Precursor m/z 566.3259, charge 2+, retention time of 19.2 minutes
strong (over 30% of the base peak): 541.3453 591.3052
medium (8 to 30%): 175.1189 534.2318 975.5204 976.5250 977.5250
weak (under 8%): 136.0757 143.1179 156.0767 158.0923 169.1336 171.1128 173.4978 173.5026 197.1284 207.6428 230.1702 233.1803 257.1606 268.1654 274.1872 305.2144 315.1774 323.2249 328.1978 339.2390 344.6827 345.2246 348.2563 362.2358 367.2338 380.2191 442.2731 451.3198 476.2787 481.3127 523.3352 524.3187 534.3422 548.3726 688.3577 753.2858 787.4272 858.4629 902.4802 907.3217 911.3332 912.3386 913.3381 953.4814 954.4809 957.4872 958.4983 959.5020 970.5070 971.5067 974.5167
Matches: {"[+304.2071]-GNDPVAVR": "99%"}
Modifications: a TMTpro tag on the N-terminus | Theoretical neutral mass: 1130.6369 Da | Intensity explained: 61% | Backbone bonds with an ion: 7 of 7 | Taxon: Rattus norvegicus | Residues the ladder does not order: none
Peak identities: 143.1179 = internal-VA-CO; 158.0923 = y1-NH3; 169.1336 = internal-PV-CO; 171.1128 = internal-VA; 175.1189 = y1; 197.1284 = internal-PV; 257.1606 = y2-NH3; 268.1654 = internal-PVA; 274.1872 = y2; 305.2144 = cleaved tag; 328.1978 = y3-NH3; 345.2246 = y3; 362.2358 = b1; 367.2338 = internal-PVAV; 476.2787 = b2; 524.3187 = y5-NH3; 541.3453 = y5; 591.3052 = b3; 688.3577 = b4; 787.4272 = b5; 858.4629 = b6

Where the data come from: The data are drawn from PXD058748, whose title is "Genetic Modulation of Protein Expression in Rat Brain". The sample is from Rattus norvegicus. Sample details: material: whole brain. The protease here was trypsin. The peptide ions were fragmented by HCD; the mass spectrometer was Orbitrap Fusion.